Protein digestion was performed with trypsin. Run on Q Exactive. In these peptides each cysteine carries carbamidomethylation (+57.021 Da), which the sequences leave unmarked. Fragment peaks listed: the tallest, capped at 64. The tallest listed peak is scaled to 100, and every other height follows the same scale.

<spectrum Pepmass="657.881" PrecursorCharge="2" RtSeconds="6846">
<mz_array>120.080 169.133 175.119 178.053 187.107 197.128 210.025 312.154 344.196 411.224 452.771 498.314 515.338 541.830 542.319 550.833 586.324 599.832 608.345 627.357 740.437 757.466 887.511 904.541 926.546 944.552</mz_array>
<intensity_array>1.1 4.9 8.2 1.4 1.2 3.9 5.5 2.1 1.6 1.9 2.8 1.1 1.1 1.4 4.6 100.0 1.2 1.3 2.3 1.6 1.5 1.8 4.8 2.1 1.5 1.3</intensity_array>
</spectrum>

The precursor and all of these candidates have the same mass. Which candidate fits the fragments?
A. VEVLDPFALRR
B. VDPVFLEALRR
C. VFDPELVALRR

B. Match counts for b and y ions: 3 for A, 9 for B and 3 for C.

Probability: 99%
Annotation: 550.833: y9++, 175.119: y1, 169.133: int PV-CO, 887.511: y7-NH3, 542.319: y9-NH3++, 197.128: int PV, 452.771: y7++, 608.345: y10++, 312.154: b3, 904.541: y7, 411.224: b4, 757.466: y6, 627.357: y5-NH3, 344.196: int PVF, 740.437: y6-NH3, 541.830: y9-H2O++, 599.832: y10-NH3++, 586.324: int PVFLE, 187.107: a2, 120.080: F immonium, 498.314: y4-NH3, 515.338: y4